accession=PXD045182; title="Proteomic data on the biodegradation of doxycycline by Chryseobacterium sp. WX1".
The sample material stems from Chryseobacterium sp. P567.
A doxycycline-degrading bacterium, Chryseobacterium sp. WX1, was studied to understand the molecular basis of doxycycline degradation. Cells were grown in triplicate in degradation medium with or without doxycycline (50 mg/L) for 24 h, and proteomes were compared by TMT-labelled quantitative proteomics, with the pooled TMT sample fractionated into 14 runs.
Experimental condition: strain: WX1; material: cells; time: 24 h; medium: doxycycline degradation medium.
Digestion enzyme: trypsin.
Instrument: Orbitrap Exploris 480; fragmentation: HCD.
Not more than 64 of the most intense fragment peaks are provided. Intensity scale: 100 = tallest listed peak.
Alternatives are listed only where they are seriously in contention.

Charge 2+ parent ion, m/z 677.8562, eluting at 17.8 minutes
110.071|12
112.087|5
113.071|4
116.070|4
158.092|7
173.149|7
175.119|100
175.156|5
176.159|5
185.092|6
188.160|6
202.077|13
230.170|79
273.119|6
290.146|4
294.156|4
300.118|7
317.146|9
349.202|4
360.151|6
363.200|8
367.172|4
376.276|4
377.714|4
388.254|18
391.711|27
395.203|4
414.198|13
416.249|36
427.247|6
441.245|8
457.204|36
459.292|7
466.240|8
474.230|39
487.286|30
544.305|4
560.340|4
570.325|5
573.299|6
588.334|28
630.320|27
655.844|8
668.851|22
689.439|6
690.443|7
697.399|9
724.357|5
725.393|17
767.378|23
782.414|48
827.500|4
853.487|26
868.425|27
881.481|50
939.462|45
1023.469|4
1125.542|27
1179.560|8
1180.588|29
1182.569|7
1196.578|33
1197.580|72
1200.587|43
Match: (tmt)-WATHGVPSDR - 0.99
Modifications: a TMT 6/10/11-plex tag on the N-terminus | Calculated mass: 1353.6992 Da | Mass error: -1.0 ppm | Matched intensity: 71% | Bond coverage: 8 of 9 | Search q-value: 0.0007
Peaks accounted for: 110.071 (imm H), 112.087 (imm R-NH3), 158.092 (y1-NH3), 175.119 (y1), 185.092 (internal PS), 230.170 (cleaved tag), 273.119 (y2-NH3), 290.146 (y2), 294.156 (internal HGV), 300.118 (internal PSD), 360.151 (y3-NH3), 367.172 (internal ATHG), 388.254 (a1), 391.711 (b5^2+), 395.203 (internal THGV), 416.249 (b1), 441.245 (b6^2+), 457.204 (y4-NH3), 459.292 (a2), 474.230 (y4), 487.286 (b2), 560.340 (a3), 570.325 (b3-H2O), 573.299 (y5), 588.334 (b3), 630.320 (y6), 668.851 (prec-H2O^2+), 697.399 (a4), 725.393 (b4), 767.378 (y7), 782.414 (b5), 853.487 (a6), 868.425 (y8), 881.481 (b6), 939.462 (y9), 1180.588 (b9)